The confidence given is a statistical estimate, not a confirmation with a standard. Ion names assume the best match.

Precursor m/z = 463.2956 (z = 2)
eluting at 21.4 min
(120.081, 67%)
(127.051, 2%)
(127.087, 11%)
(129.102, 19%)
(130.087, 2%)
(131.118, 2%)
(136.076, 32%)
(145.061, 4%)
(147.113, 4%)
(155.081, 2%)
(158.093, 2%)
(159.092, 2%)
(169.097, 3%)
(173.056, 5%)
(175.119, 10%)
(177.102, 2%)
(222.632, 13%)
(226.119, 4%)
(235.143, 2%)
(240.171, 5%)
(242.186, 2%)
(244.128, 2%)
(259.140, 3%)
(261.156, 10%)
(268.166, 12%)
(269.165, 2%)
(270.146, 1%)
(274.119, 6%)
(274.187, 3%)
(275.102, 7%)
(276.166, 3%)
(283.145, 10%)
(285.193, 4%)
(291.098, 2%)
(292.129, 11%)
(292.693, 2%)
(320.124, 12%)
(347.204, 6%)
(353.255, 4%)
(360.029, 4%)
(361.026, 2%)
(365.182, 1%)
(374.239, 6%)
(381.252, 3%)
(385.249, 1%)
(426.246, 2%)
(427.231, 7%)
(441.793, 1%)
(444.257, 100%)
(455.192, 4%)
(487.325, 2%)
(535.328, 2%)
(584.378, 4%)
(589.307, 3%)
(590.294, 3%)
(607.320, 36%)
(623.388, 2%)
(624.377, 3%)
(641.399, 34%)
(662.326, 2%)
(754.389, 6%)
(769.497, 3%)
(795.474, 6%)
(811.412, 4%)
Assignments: none made
Rank 1: no reliable match

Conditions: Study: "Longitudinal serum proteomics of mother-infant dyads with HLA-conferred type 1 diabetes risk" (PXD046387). The sample was obtained from Homo sapiens. Recorded for this sample: material: serum; clinical group: HLA-conferred type 1 diabetes risk; time: time of delivery. The digest was prepared with trypsin. Acquisition details: instrument Q Exactive HF, fragmentation HCD.